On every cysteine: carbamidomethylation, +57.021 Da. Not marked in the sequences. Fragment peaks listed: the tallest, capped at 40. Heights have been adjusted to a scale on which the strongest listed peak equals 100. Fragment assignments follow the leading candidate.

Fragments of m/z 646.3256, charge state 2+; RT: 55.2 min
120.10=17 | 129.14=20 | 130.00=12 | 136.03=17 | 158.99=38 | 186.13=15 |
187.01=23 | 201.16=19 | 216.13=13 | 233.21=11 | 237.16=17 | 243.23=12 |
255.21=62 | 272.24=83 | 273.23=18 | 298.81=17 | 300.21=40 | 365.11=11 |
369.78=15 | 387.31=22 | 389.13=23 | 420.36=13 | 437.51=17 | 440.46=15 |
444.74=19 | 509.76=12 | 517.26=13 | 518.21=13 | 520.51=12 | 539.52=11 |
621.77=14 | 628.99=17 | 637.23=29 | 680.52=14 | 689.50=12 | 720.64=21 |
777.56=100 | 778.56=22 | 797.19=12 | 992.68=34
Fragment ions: y3 = 437.51 | y5 = 680.52 | y6 = 777.56 | y8 = 992.68 | b2 = 300.21 | b3 = 387.31 | y3-NH3 = 420.36 | a2 = 272.24 | imm(Y) = 136.03 | y6 M+1 = 778.56
Rank 1: WLSQPQDYVR - very high, 99%
PTMs: none | Formula: C59H86N16O17 | Monoisotopic mass: 1290.6357 Da | Precursor error: +0.7 ppm | Intensity explained: 40% | Cleavages seen: 5 of 9 | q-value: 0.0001

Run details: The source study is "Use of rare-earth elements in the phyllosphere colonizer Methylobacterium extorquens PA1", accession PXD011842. Sample origin: Methylorubrum extorquens PA1. Protein digestion was performed with trypsin. The instrument in this experiment was Orbitrap Fusion; ions were fragmented by HCD. The fragment scans are low resolution (about ±0.5 m/z).